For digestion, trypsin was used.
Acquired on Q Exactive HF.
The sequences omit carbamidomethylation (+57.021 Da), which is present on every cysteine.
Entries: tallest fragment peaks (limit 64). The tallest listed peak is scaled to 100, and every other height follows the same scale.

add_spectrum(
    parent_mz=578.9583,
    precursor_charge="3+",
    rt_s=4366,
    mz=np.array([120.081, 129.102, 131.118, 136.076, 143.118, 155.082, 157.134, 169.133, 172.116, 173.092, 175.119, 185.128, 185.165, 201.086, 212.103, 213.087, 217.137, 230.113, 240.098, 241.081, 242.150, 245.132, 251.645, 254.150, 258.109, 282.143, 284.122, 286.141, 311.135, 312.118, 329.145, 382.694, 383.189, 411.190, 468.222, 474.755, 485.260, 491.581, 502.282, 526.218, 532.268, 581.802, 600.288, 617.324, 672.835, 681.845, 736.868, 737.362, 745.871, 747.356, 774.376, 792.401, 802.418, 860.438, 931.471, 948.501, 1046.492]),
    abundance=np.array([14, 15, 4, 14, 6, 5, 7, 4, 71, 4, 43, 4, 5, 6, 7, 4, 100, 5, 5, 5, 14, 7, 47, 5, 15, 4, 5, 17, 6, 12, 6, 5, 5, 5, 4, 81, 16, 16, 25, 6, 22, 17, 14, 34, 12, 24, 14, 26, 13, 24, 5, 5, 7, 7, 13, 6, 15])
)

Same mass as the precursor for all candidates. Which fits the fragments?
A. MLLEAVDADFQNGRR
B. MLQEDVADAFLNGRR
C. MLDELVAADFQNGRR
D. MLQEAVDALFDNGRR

Option D. Matching b and y ions: 6 for A, 10 for B, 6 for C and 13 for D.

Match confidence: very high
Annotated peaks: 175.119 = y1+ | 502.282 = y4+ | 251.645 = y4++ | 382.694 = y6++ | 948.501 = y8+ | 474.755 = y8++ | 532.268 = y9++ | 581.802 = y10++ | 617.324 = y11++ | 681.845 = y12++ | 745.871 = y13++ | 802.418 = y14++ | 245.132 = b2+ | 485.260 = y4-NH3+ | 600.288 = y5-NH3+ | 747.356 = y6-NH3+ | 860.438 = y7-NH3+ | 931.471 = y8-NH3+ | 672.835 = y12-H2O++ | 736.868 = y13-H2O++ | 737.362 = y13-NH3++ | 217.137 = a2+ | 157.134 = internal AL-CO | 173.092 = internal EA-CO | 185.128 = internal AL | 201.086 = internal EA | 230.113 = internal QE-CO | 240.098 = internal QE-H2O | 242.150 = internal LQ | 258.109 = internal QE | 286.141 = internal AVD | 311.135 = internal QEA-H2O | 329.145 = internal QEA | 120.081 = immonium F